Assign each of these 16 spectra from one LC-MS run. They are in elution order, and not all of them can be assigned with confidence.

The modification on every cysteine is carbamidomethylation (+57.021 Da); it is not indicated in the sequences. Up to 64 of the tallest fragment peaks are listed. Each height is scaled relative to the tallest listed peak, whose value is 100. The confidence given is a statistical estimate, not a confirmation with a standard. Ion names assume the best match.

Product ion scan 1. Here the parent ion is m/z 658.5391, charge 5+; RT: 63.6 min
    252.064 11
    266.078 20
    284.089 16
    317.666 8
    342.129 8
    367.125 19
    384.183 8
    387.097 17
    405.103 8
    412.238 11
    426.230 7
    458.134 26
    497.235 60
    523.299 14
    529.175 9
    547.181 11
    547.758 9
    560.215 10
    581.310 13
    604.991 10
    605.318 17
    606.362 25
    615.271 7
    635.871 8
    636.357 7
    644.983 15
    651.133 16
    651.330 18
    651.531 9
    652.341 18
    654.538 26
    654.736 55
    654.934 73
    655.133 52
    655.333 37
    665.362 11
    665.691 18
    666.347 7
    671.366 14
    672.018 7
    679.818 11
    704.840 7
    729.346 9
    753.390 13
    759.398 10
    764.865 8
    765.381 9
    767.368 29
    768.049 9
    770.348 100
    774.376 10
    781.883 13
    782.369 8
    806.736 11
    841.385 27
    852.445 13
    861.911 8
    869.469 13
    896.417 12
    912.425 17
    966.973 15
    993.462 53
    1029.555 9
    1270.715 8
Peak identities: y5-H2O++ = 317.666, int. PED = 342.129, y6++ = 384.183, b8-H2O++ = 426.230, y8++ = 497.235, y4 = 523.299, y9++ = 547.758, y17+++ = 644.983, y5 = 652.341, p-H2O^5 = 654.538, p-NH3^5 = 654.736, p-NH3^5 13C = 654.934, p-NH3^5 13C2 = 655.133, p-NH3^5 13C3 = 655.333, b6-H2O = 665.362, b6-NH3 = 666.347, y11++ = 679.818, y12++ = 729.346, y13++ = 764.865, y6 = 767.368, y21+++ = 806.736, b8-NH3 = 852.445, b8 = 869.469, y7 = 896.417, y17++ = 966.973, y8 = 993.462
Best match: QTIKPDSVVEEKPGIHAVTYTPEDEGRYK isolated at M+2
ID confidence: 0.90
Backbone bonds with an ion: 11 of 28
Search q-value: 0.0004
Precursor neutral mass: 3287.659 Da (M+2 peak)

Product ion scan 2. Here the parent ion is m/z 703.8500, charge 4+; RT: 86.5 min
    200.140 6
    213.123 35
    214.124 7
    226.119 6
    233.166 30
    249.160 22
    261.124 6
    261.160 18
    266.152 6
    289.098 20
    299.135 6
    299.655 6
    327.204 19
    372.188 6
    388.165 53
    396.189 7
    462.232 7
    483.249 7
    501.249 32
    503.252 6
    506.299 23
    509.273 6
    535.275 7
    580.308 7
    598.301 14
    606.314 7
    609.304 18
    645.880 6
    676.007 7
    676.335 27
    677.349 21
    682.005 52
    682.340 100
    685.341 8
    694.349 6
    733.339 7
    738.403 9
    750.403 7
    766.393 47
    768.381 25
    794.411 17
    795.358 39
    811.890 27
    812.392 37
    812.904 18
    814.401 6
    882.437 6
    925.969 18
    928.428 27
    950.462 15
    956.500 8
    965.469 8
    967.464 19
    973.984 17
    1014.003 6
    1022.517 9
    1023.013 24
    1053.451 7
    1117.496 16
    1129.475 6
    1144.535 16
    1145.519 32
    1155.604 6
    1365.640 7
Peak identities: int. PPA = 266.152, b2 = 289.098, b3 = 388.165, b4 = 501.249, y4 = 535.275, b5 = 598.301, y5 = 606.314, y6 = 677.349, y19+++ = 682.340, a7 = 738.403, b7 = 766.393, y14++ = 768.381, y16++ = 882.437, y8 = 950.462, y18-H2O++ = 965.469, y19-H2O++ = 1014.003, y19++ = 1023.013, b11-H2O = 1144.535, b11-NH3 = 1145.519, y12 = 1365.640
Best match: CQVLPPAPPSN(+0.98)IAVDATQCLAAHNHK isolated at M+2
ID confidence: 0.75
Runners-up: CQVLPPAPPSNIAVDATQCLAAHNHK isolated at M+3 - 0.15
Either deamidation, or the instrument picked a heavier isotope.
Precursor neutral mass: 2811.371 Da (M+2 peak)

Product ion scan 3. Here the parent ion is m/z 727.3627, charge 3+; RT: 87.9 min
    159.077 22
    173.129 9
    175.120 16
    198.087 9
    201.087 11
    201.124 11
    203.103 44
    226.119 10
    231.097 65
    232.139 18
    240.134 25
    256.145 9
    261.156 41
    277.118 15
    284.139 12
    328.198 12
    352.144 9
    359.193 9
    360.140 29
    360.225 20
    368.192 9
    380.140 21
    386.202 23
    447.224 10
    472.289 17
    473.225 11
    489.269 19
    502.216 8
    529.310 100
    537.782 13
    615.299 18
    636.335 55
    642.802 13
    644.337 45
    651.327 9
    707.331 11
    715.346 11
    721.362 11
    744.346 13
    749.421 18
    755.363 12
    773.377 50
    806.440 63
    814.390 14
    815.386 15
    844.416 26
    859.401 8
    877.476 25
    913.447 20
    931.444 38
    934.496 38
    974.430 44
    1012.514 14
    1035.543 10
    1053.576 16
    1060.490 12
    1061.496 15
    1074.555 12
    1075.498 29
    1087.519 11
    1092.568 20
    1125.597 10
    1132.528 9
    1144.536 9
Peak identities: int. GT = 159.077, a2 = 203.103, b2 = 231.097, y2 = 261.156, int. FE = 277.118, b3 = 360.140, y3 = 360.225, int. GLFE = 447.224, b4 = 473.225, y4 = 489.269, int. KEED = 502.216, y11-H2O++ = 537.782, y5 = 636.335, b12-H2O++ = 642.802, b14-NH3++ = 707.331, p-NH3+++ = 721.362, y6 = 749.421, y7 = 806.440, b7 = 859.401, y8 = 877.476, y9 = 934.496, b8 = 974.430, y10 = 1035.543, y11-H2O = 1074.555, b9 = 1087.519, y11 = 1092.568, b10 = 1144.536
Best match: TEELKEEDIGTGAGLFEVNK isolated at M+1
ID confidence: 0.99
Backbone bonds with an ion: 15 of 19
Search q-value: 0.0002
Precursor neutral mass: 2179.066 Da (M+1 peak)

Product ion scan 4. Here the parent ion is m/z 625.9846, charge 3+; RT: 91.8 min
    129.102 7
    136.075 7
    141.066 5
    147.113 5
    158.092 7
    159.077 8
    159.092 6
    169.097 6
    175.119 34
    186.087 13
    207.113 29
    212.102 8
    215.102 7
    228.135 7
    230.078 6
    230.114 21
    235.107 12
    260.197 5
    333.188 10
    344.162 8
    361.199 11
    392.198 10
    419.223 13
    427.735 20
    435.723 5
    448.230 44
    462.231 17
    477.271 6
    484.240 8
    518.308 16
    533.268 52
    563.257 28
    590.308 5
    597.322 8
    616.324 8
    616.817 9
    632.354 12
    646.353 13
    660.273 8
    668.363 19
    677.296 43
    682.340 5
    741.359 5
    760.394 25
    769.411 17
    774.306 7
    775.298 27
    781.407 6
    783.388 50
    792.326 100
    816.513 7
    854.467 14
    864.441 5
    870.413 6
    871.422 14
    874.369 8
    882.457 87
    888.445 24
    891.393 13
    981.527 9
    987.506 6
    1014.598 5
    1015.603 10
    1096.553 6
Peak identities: b2-H2O = 141.066, y1-NH3 = 158.092, b2 = 159.077, y1 = 175.119, b3-H2O = 212.102, b3 = 230.114, y3 = 333.188, y8-H2O++ = 435.723, y4 = 462.231, y5 = 533.268, y6 = 646.353, b9 = 741.359, y7 = 760.394, b10-H2O = 870.413, y8-NH3 = 871.422
Best match: GTANPATAGFVQNLAESAR isolated at M+1
ID confidence: 0.99
Backbone bonds with an ion: 9 of 18
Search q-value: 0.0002
Precursor neutral mass: 1874.932 Da (M+1 peak)

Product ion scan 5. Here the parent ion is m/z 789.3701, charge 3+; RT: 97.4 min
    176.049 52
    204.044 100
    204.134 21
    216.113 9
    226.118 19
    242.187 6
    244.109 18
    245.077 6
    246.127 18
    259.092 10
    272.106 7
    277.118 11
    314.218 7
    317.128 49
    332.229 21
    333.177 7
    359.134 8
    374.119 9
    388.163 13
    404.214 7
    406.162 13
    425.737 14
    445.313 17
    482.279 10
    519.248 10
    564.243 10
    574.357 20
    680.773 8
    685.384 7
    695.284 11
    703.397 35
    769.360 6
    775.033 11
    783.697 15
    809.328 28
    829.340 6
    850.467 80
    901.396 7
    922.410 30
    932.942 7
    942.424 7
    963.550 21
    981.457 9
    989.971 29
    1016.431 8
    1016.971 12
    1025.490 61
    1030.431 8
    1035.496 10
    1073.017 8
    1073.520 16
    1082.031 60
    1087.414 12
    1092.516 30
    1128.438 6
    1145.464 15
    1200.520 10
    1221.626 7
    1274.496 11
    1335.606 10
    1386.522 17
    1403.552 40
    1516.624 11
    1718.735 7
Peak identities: a1 = 176.049, b1 = 204.044, y2 = 204.134, int. LK = 242.187, int. ED = 245.077, int. EE = 259.092, int. FE = 277.118, y3-H2O = 314.218, b2 = 317.128, y3 = 332.229, int. EED = 374.119, b3 = 388.163, int. FEE = 406.162, y7++ = 425.737, y4 = 445.313, y8++ = 482.279, int. EEIF = 519.248, y5 = 574.357, y6-H2O = 685.384, y6 = 703.397, p-NH3+++ = 783.697, y7 = 850.467, b7 = 901.396, y15++ = 932.942, y8 = 963.550, y16-NH3++ = 981.457, y16++ = 989.971, y17-NH3++ = 1016.971, y17++ = 1025.490, b8 = 1030.431, y18-H2O++ = 1073.017, y18-NH3++ = 1073.520, y18++ = 1082.031, b9-NH3 = 1128.438, b9 = 1145.464, y10 = 1221.626, b10 = 1274.496, b11-NH3 = 1386.522, b11 = 1403.552, b12 = 1516.624
Best match: (+43.01)-CLANNREEDEEIFEELKGK
ID confidence: 0.90
Precursor mass error: +1.2 ppm
Backbone bonds with an ion: 15 of 18
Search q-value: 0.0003
Precursor neutral mass: 2365.088 Da

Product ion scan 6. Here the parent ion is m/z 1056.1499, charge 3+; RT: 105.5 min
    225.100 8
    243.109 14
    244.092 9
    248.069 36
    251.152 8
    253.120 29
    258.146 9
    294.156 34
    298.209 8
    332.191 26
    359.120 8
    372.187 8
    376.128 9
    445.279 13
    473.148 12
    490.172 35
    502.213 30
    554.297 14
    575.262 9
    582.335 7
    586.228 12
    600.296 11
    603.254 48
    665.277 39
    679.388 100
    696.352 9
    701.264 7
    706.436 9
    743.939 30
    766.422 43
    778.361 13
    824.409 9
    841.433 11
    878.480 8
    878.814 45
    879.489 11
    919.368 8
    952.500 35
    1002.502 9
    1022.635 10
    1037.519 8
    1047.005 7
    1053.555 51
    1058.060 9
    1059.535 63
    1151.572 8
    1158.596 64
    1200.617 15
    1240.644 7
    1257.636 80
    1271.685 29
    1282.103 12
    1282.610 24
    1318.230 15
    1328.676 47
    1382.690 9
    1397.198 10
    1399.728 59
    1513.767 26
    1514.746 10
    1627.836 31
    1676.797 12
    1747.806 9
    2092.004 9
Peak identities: int. QN = 243.109, int. EN = 244.092, b2 = 248.069, int. HL = 251.152, y3 = 332.191, int. DEN = 359.120, b3 = 376.128, y4 = 445.279, b4-NH3 = 473.148, b4 = 490.172, a5 = 575.262, y5 = 582.335, b5-NH3 = 586.228, b5 = 603.254, y6 = 679.388, b6-NH3 = 701.264, y7 = 766.422, y8 = 952.500, y9 = 1053.555, y10 = 1200.617, y11 = 1257.636, y23++ = 1282.103, y23++ 13C = 1282.610, y12 = 1328.676, y13-NH3 = 1382.690, y13 = 1399.728, y14 = 1513.767, y15 = 1676.797, y19 = 2092.004
Best match: SCQNIDENITDQAYNAAGFTWSPHLNAK isolated at M+1
ID confidence: 0.95
Backbone bonds with an ion: 18 of 27
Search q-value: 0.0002
Precursor neutral mass: 3165.428 Da (M+1 peak)

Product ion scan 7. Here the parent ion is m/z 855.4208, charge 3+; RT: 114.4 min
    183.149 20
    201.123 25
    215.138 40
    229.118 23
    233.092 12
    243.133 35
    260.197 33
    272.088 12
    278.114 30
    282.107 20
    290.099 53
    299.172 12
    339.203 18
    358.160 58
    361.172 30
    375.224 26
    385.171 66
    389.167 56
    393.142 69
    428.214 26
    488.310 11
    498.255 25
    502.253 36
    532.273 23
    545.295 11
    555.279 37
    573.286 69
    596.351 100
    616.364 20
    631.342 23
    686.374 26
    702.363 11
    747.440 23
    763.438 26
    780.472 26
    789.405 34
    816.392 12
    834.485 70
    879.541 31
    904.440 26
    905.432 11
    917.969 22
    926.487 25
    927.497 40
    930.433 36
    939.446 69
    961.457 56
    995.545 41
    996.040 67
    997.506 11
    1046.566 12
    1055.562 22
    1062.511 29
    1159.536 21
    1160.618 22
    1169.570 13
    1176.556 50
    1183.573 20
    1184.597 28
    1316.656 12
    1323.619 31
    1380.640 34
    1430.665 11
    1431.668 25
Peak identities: y2-NH3 = 201.123, b3-H2O = 272.088, b3 = 290.099, a4 = 361.172, int. PTAD = 385.171, b4 = 389.167, int. PTADL = 498.255, b5 = 502.253, y5 = 532.273, a6 = 545.295, b6-H2O = 555.279, b6 = 573.286, y6 = 631.342, b7 = 686.374, y8 = 789.405, y9 = 904.440, y19++ = 939.446, y10 = 961.457, y11 = 1062.511, y12-NH3 = 1159.536, y12 = 1176.556, y13 = 1323.619, y14 = 1380.640
Best match: SSDVIALPTADLGFNTGDSAVNEAAK isolated at M+1
ID confidence: 0.99
Backbone bonds with an ion: 14 of 25
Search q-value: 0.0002
Precursor neutral mass: 2563.241 Da (M+1 peak)

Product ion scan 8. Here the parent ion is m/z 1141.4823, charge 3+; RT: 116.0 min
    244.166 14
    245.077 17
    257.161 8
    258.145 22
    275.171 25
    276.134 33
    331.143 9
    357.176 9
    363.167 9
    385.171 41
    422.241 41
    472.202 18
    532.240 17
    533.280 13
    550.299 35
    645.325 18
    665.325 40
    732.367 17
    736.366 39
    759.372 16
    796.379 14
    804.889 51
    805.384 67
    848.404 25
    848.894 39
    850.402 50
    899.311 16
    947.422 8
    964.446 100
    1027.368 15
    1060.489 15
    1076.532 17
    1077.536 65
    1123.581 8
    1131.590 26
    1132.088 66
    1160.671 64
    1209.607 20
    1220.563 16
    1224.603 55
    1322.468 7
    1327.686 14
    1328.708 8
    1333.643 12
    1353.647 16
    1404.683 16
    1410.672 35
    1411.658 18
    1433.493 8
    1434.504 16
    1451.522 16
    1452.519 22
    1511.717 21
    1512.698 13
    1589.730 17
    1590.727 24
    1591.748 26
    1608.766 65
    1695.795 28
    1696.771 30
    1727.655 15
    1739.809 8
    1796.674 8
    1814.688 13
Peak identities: int. DE = 245.077, y2-H2O = 257.161, y2-NH3 = 258.145, y2 = 275.171, int. FQ = 276.134, b3 = 331.143, int. FQS = 363.167, int. PTGE = 385.171, y3 = 422.241, int. PTGEF = 532.240, y4-NH3 = 533.280, y4 = 550.299, int. PTGEFL = 645.325, y5 = 665.325, y6 = 736.366, y14-NH3++ = 796.379, y14++ = 804.889, y14++ 13C = 805.384, y15++ = 848.404, y7 = 850.402, b9-H2O = 899.311, y8-NH3 = 947.422, y8 = 964.446, b10-H2O = 1027.368, y9 = 1077.536, y10 = 1224.603, y11 = 1353.647, y12 = 1410.672, b13-H2O = 1434.504, b13 = 1452.519, y13 = 1511.717, y14-NH3 = 1591.748, y14 = 1608.766, y15 = 1695.795, b15 = 1727.655, b16-H2O = 1796.674, b16 = 1814.688
Best match: GLCGDMN(-17.03)GEQYDEFQSPTGEFLNNADQFQK
ID confidence: 0.60
Runners-up: GLCGDMNGEQ(-17.03)YDEFQSPTGEFLNNADQFQK - 0.05; something else - 0.35
These differ only in where the modification sits.
Precursor neutral mass: 3421.425 Da

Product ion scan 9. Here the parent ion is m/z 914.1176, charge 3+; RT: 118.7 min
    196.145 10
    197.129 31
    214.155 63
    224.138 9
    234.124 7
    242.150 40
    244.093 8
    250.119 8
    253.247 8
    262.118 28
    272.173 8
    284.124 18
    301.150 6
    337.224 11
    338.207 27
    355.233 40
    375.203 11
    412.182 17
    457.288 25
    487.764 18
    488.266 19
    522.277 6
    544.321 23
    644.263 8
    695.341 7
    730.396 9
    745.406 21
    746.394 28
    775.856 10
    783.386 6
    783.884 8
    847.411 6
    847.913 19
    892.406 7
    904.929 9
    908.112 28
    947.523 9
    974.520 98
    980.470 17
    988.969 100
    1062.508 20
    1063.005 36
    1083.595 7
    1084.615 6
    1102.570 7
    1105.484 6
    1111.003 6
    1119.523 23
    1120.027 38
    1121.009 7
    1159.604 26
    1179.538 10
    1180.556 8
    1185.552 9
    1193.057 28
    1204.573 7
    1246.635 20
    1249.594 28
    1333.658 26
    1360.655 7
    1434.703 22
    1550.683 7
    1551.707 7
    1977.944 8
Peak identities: a2 = 214.155, b2-H2O = 224.138, int. FN-CO = 234.124, b2 = 242.150, int. DQ = 244.093, int. FN = 262.118, int. PAD = 284.124, b3-H2O = 337.224, b3-NH3 = 338.207, b3 = 355.233, int. LFN = 375.203, int. PADQ = 412.182, y4 = 457.288, y8++ = 487.764, y8++ 13C = 488.266, y5 = 544.321, y6 = 730.396, b6-H2O = 745.406, b6-NH3 = 746.394, y14++ = 783.386, y14++ 13C = 783.884, y15++ = 847.411, y15++ 13C = 847.913, y16++ = 904.929, p-NH3+++ = 908.112, y8 = 974.520, y18++ = 988.969, y19++ = 1062.508, y19++ 13C = 1063.005, y9 = 1102.570, y20-NH3++ = 1111.003, y20++ = 1119.523, y20++ 13C = 1120.027, y10 = 1159.604, y21++ = 1193.057, y11 = 1246.635, y22++ = 1249.594, y12 = 1333.658, y13 = 1434.703
Best match: QLLFNFPADQMTSSGQPFWSGPKR isolated at M+1
ID confidence: 0.99
Backbone bonds with an ion: 17 of 23
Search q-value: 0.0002
Precursor neutral mass: 2739.331 Da (M+1 peak)

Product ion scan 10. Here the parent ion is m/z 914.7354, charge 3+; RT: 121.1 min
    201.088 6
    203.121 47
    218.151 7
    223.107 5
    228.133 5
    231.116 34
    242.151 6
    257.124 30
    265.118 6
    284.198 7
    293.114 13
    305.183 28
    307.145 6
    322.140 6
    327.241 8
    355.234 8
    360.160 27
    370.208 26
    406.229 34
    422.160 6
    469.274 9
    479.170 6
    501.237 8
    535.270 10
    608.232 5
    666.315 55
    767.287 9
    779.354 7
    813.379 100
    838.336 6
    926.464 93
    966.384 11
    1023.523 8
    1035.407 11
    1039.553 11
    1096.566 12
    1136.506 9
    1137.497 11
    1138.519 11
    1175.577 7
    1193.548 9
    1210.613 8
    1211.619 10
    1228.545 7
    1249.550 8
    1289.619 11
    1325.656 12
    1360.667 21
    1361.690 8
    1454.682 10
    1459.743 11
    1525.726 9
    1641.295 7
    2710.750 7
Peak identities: int. AE = 201.088, a2 = 203.121, y2 = 218.151, b2 = 231.116, int. EY-CO = 265.118, int. GLL = 284.198, int. EY = 293.114, y3 = 305.183, int. SYA = 322.140, b3 = 360.160, y4 = 406.229, y5 = 535.270, y6 = 666.315, b6 = 767.287, y7 = 813.379, b7 = 838.336, y8 = 926.464, b8 = 966.384, b9-H2O = 1035.407, y9 = 1039.553, y10 = 1096.566, y11 = 1210.613, y11 13C = 1211.619, y12 = 1325.656, y13 = 1454.682, y14 = 1525.726
Best match: MVEYEDAQSYAEDNGLLFMETSAK isolated at M+1
ID confidence: 0.99
Backbone bonds with an ion: 18 of 23
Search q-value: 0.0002
Precursor neutral mass: 2741.184 Da (M+1 peak)

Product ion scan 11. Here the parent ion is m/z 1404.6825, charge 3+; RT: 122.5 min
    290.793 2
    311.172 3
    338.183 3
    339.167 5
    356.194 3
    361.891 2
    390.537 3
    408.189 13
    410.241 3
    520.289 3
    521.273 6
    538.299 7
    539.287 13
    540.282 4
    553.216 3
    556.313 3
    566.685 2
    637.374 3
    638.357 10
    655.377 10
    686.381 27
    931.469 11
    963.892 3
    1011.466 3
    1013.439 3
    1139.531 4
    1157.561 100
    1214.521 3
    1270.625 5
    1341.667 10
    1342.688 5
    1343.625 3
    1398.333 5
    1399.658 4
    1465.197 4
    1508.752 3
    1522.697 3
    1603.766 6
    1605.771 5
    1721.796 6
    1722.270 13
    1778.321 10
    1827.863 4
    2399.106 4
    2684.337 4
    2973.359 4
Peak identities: b3-H2O = 338.183, b3-NH3 = 339.167, b3 = 356.194, b5-H2O = 538.299, b5-NH3 = 539.287, b5 = 556.313, b6-H2O = 637.374, b6-NH3 = 638.357, b6 = 655.377, y6 = 686.381, y9 = 931.469, y11-H2O = 1139.531, y11 = 1157.561, y12 = 1270.625, y13 = 1341.667, p-NH3+++ = 1398.333, y26++ = 1399.658, b14-NH3 = 1508.752, y15 = 1603.766, y32++ = 1721.796, y33++ = 1778.321, y34++ = 1827.863
Best match: QVQSLVLTDEGNQIAEN(+0.98)GSHEAWVFDAIPEGGMPQSNIK isolated at M+2
ID confidence: 0.85
Runners-up: something else - 0.15
Backbone bonds with an ion: 11 of 38
Precursor neutral mass: 4211.026 Da (M+2 peak)

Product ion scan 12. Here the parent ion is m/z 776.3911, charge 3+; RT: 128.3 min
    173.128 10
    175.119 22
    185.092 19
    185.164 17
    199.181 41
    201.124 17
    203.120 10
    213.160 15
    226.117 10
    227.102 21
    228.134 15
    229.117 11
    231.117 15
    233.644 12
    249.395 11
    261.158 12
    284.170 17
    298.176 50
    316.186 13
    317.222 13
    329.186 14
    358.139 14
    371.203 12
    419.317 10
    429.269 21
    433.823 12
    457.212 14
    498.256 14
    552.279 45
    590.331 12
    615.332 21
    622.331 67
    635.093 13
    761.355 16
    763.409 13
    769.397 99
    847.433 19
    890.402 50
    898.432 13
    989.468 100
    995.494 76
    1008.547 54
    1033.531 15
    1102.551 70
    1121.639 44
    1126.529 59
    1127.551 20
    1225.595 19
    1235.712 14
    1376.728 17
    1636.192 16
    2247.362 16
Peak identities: int. VL-CO = 185.164, int. VE-CO = 201.124, int. MV-CO = 203.120, int. VL = 213.160, int. PE = 227.102, int. VE = 229.117, int. MV = 231.117, int. LF = 261.158, y2 = 284.170, y3 = 371.203, int. PEMV = 457.212, b8++ = 498.256, b5 = 622.331, y6 = 761.355, b6 = 769.397, y7 = 890.402, y8 = 989.468, b8 = 995.494, y9 = 1102.551, b9 = 1126.529, b10 = 1225.595
Best match: (+43.01)-LHSQLFPEMVLVEENFSHK
ID confidence: 0.75
Runners-up: something else - 0.25
Precursor neutral mass: 2326.151 Da

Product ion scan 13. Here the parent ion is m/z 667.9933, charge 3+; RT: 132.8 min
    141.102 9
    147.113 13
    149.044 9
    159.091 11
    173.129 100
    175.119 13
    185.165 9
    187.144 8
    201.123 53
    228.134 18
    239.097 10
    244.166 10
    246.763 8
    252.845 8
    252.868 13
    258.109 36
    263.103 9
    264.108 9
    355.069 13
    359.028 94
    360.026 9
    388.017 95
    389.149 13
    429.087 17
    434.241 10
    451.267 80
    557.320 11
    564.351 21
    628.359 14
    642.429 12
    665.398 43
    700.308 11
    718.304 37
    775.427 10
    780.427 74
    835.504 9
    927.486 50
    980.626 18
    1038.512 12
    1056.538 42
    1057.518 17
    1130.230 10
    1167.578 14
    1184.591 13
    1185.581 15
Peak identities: a2 = 173.129, y1 = 175.119, b2 = 201.123, int. VQ = 228.134, int. EQ = 258.109, int. FD = 263.103, int. MEQ = 389.149, y3-NH3 = 434.241, y3 = 451.267, y4 = 564.351, y5 = 665.398, b6 = 718.304, y6 = 780.427, y7 = 927.486, y8-H2O = 1038.512, y8 = 1056.538, y9-NH3 = 1167.578, y9 = 1184.591
Best match: SLMEQEVQEFDTIYLR isolated at M+1
ID confidence: 0.99
Backbone bonds with an ion: 10 of 15
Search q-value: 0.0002
Precursor neutral mass: 2000.958 Da (M+1 peak)

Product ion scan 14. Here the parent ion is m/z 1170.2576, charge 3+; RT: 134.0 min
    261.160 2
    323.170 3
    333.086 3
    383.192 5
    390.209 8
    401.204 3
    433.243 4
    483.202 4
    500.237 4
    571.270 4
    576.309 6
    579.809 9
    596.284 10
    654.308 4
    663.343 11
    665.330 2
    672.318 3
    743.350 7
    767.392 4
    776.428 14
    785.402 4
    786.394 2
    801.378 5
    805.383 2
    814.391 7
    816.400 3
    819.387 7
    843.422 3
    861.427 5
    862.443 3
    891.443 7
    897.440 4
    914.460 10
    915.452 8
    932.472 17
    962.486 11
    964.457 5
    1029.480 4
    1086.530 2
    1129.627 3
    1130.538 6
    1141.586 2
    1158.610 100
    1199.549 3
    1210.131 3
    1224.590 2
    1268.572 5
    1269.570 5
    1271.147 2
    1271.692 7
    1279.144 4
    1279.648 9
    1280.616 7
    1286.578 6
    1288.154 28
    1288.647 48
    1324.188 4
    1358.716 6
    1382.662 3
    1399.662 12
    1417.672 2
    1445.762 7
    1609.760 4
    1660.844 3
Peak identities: b2 = 261.160, y6-H2O++ = 323.170, int. PVAD = 383.192, y3 = 390.209, int. TALD = 401.204, b4 = 433.243, int. PPQC = 483.202, y5 = 576.309, y11++ = 579.809, int. PPQCI = 596.284, y6 = 663.343, int. PPQCIF = 743.350, y7 = 776.428, b8-H2O = 843.422, b8 = 861.427, y8 = 891.443, b9-H2O = 914.460, b9 = 932.472, y9 = 962.486, y11-NH3 = 1141.586, y11 = 1158.610, y12 = 1271.692, y24-H2O++ = 1279.144, y24-NH3++ = 1279.648, y24++ = 1288.154, y24++ 13C = 1288.647, y13 = 1358.716, y14 = 1445.762, y16 = 1660.844
Best match: LFTALDEAAPPQCIFATNTSSIPVADISSVTNR isolated at M+2
ID confidence: 0.90
Backbone bonds with an ion: 15 of 32
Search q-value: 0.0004
Precursor neutral mass: 3507.751 Da (M+2 peak)

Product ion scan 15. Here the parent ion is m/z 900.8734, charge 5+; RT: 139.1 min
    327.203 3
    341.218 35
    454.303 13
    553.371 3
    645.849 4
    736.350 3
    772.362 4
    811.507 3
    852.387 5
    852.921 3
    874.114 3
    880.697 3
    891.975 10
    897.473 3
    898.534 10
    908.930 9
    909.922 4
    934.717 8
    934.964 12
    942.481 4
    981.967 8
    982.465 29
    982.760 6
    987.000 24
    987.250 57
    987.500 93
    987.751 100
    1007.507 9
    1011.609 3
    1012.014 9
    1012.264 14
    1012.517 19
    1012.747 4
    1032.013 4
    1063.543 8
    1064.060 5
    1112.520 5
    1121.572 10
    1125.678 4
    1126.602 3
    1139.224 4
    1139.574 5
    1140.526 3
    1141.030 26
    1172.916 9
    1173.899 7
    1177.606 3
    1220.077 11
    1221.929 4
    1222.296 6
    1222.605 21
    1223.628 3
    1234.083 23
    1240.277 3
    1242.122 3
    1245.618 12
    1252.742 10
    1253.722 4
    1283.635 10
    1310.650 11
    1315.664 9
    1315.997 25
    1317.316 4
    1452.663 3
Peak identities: b3 = 341.218, b4 = 454.303, b5 = 553.371, y22+++ = 874.114, y16++ = 942.481, y18++ = 1063.543, b19-NH3++ = 1064.060, y29+++ = 1139.224, y30+++ = 1172.916, y20++ = 1177.606, y31+++ = 1221.929, y21++ = 1242.122, y32+++ = 1245.618, y22++ = 1310.650, y34+++ = 1315.664, y34+++ 13C = 1315.997
Best match: NLLLVPIAFTSDHIETLHELDIEYAQELAHEVGVENIRR isolated at M+3
ID confidence: 0.85
Runners-up: something else - 0.15
Backbone bonds with an ion: 12 of 38
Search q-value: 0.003
Precursor neutral mass: 4499.331 Da (M+3 peak)

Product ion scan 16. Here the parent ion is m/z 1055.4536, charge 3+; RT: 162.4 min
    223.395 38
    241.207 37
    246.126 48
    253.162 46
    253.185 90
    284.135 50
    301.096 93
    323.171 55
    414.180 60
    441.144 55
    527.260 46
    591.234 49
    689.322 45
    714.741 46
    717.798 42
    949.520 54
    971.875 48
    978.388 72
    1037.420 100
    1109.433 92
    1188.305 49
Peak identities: a2 = 246.126, y3 = 284.135, y5 = 591.234, y8 = 978.388, b9 = 1037.420, y9 = 1109.433
Best match: CLIDGADEYLQVLSMCSVMMQQFCHAG isolated at M+1
ID confidence: 0.60
Runners-up: something else - 0.40
Precursor neutral mass: 3163.339 Da (M+1 peak)

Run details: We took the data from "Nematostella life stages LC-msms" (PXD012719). The origin of the sample is Nematostella vectensis. Proteolysis: trypsin. MS/MS on Q Exactive, fragmentation by HCD.